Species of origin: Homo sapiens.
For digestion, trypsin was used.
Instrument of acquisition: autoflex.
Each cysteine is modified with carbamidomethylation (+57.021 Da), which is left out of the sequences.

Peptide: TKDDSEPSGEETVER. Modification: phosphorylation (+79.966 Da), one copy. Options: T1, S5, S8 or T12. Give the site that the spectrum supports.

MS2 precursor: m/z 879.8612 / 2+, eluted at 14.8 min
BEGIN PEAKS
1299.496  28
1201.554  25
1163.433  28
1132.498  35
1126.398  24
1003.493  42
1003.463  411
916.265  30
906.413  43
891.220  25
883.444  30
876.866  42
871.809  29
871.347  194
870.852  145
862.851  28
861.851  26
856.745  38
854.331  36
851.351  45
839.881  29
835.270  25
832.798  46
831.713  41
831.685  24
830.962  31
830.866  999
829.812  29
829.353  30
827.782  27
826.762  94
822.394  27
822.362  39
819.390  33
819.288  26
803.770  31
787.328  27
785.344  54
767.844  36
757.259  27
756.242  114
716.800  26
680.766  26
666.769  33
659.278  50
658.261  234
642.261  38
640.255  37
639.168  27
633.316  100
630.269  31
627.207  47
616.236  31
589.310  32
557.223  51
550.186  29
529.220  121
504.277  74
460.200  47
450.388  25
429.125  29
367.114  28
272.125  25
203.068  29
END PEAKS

The signal assigned to b5 at 627.207, b6 at 756.242 and y9 at 1003.463 is compatible with S5 and not with S8. Looking at b4 at 460.200 and y11 at 1299.496, the match is with S5, not with T1. Evidence: y5 at 633.316, b6 at 756.242 and y9 at 1003.463. Fits S5. Does not fit T12. The modification is on S5: TKDDS[+79.9663]EPSGEETVER.

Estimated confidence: 99%
Annotation: b4 = 460.200, y4 = 504.277, b5-H3PO4 = 529.220, b5 = 627.207, y5 = 633.316, b6-H3PO4 = 658.261, b6 = 756.242, y7 = 819.390, prec-H3PO4++ = 830.866, prec-H2O++ = 870.852, prec-NH3++ = 871.347, y8 = 906.413, y9 = 1003.463, b10 = 1126.398, y10 = 1132.498, y11-H3PO4 = 1201.554, y11 = 1299.496